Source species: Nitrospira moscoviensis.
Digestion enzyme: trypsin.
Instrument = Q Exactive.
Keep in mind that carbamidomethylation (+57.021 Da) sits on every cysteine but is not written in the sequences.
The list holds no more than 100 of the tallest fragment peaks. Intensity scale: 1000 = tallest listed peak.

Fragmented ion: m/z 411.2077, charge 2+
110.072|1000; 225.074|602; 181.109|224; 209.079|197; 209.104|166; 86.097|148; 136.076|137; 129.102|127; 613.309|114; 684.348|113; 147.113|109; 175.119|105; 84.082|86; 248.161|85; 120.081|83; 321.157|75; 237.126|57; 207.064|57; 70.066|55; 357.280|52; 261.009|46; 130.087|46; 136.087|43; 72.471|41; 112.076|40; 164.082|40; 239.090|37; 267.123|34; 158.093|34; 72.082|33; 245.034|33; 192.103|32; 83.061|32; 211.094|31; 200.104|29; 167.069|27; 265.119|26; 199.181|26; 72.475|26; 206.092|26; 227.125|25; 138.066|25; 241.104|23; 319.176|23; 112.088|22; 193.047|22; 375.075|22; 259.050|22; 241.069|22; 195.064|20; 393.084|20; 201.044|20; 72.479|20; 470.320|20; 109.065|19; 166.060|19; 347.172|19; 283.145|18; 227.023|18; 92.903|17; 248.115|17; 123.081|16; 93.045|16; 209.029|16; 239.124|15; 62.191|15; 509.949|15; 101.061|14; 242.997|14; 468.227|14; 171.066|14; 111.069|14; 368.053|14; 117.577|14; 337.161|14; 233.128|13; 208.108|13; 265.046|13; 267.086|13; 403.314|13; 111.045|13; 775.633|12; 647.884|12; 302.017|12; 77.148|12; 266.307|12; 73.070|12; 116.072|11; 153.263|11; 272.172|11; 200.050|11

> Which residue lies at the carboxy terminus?
Arginine, R.

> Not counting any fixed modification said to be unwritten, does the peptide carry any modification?
Negative.

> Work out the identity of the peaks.
175.119 [y1 +R], 613.309 [y5], 684.348 [y6 +A], 209.104 [b2 +HA], 337.161 [b4 +GA], 158.093 [y1-NH3], 321.157 [y2-NH3], 468.227 [y3-NH3], 248.115 [b3-H2O], 181.109 [a2], 200.104 [AGA internal], 347.172 [AGAF internal], 110.072 [imm(H)], 112.088 [imm(R-NH3)], 120.081 [imm(F)], 136.076 [imm(Y)]

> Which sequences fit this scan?
- HAGAFYR, 0.90

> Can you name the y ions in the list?
y1, y5 and y6.

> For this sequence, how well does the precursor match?
Calculated m/z 411.2063 implies an error of +3.4 ppm.